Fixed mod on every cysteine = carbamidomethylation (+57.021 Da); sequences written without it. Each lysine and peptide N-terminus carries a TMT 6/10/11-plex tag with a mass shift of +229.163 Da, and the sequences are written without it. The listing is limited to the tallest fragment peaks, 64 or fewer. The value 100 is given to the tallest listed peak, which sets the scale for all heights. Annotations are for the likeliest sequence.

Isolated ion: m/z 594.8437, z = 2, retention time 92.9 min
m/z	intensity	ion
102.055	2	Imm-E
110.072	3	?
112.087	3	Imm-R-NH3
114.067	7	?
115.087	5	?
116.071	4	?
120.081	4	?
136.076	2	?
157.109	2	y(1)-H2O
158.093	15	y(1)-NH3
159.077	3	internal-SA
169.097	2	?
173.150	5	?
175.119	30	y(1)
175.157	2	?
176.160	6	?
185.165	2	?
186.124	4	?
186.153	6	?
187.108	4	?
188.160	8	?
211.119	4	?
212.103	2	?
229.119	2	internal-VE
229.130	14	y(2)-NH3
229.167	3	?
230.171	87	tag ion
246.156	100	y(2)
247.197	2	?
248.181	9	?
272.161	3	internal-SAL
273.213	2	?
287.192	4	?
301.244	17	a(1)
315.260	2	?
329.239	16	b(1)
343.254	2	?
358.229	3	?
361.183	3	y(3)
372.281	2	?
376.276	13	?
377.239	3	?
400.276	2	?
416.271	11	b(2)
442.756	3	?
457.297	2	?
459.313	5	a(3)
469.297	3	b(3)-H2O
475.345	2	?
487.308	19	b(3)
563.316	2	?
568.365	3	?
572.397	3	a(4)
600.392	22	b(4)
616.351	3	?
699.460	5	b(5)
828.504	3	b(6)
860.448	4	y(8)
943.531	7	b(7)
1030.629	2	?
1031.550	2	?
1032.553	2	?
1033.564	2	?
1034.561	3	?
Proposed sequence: VSALVEDAR
Confidence in the match: 0.99
Other possibilities: none
Theoretical neutral mass: 1187.6713 Da
Share of listed intensity explained: 73%
Bond coverage: 8 of 8
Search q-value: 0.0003
Protein: Putative aldehyde dehydrogenase (ALDH6, R1E458)
Location: 325-333
Observed mass: 1187.673 Da
Order not fixed by the main ion series: none

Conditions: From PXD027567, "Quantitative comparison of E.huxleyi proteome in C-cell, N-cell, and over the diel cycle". The biological material was derived from Emiliania huxleyi. Enzymatic digestion was performed using trypsin. Acquisition details: instrument Q Exactive HF, fragmentation HCD.